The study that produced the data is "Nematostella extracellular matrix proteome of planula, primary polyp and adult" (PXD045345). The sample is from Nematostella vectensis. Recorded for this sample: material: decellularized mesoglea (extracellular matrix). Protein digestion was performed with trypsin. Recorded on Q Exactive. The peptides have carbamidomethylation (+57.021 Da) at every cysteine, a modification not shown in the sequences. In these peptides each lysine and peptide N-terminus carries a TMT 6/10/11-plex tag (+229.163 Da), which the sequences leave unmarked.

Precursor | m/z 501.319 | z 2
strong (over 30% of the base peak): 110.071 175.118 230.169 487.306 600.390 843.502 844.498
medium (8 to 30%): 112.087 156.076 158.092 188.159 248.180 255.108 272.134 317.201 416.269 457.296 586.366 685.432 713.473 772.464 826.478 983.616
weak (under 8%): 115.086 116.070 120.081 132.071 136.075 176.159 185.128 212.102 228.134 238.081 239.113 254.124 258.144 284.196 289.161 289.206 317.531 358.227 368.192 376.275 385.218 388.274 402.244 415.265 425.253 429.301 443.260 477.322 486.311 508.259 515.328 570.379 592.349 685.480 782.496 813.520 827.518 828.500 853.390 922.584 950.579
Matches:
1. SVALLNR | very strong
Modified residues: only the fixed ones; Calculated monoisotopic mass: 1000.6232 Da; Explained intensity: 52%; Protein: Thrombospondin (M4LY86)
What each peak is: 175.118 y1 +R, 289.161 y2 +N, 402.244 y3 +L, 515.328 y4 +L, 586.366 y5 +A, 685.432 y6 +V, 317.201 b1 +S, 416.269 b2 +V, 487.306 b3 +A, 600.390 b4 +L, 713.473 b5 +L, 827.518 b6 +N, 158.092 y1-17, 272.134 y2-17, 385.218 y3-17, 289.206 a1, 388.274 a2, 685.480 a5, 185.128 internal AL, 228.134 internal LN, 284.196 internal VAL, 112.087 Imm-R-17, 230.169 intact tag